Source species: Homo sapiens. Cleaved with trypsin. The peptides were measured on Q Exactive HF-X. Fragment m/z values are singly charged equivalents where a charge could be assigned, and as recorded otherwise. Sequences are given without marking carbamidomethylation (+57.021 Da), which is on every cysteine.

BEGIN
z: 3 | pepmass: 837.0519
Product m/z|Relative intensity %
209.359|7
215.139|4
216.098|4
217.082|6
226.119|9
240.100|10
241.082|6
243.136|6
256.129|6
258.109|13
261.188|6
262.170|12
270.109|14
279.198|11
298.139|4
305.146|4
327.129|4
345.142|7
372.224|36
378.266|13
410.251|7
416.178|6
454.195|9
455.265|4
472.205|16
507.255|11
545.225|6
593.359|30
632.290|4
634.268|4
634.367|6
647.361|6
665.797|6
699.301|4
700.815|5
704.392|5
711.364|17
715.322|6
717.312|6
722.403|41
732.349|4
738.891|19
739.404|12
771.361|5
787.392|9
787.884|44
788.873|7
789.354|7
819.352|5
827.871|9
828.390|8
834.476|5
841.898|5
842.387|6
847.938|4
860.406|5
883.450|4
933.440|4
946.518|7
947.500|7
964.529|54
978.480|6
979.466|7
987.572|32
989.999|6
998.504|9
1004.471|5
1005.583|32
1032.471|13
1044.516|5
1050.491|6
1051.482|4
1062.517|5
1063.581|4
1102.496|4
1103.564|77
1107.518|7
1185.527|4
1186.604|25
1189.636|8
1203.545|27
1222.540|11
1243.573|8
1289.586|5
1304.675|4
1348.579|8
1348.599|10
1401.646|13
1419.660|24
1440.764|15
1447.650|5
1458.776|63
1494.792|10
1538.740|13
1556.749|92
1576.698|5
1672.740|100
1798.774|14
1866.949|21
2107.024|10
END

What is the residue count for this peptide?
Peptide length = 22 residues.

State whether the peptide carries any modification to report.
Yes. To report: a SILAC label on K8, phosphorylation on S13 and a SILAC label on K22.

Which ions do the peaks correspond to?
m/z 279.198: y2 +QK[Label:2H(4)]
m/z 378.266: y3 +V
m/z 593.359: y5 +SQ
m/z 722.403: y6 +E
m/z 964.529: y8 +EL
m/z 1063.581: y9 +V
m/z 416.178: b4
m/z 545.225: b5 +E
m/z 717.312: b7 +TA
m/z 978.480: b9 +K[Label:2H(4)]E
m/z 1107.518: b10 +E
m/z 1222.540: b11 +D
m/z 261.188: y2-H2O
m/z 262.170: y2-NH3
m/z 704.392: y6-H2O
m/z 946.518: y8-H2O
m/z 947.500: y8-NH3
m/z 1189.636: y11-H3PO4
m/z 1304.675: y12-H3PO4
m/z 847.938: y15-H3PO4++
m/z 883.450: y16-H3PO4++
m/z 1866.949: y17-H3PO4
m/z 998.504: y18-H3PO4++
m/z 1062.517: y19-H3PO4++
m/z 270.109: b3-H2O
m/z 699.301: b7-H2O
m/z 1348.579: b13-H3PO4
m/z 1447.650: b14-H3PO4
m/z 1576.698: b15-H3PO4
m/z 345.142: int(SEQ)

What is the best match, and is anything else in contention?
ASEQETAK[Label:2H(4)]EEDGS[Phospho]VELESQVQK[Label:2H(4)]
Est. probability: 99%

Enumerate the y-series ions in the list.
y2, y3, y5, y6, y8 and y9.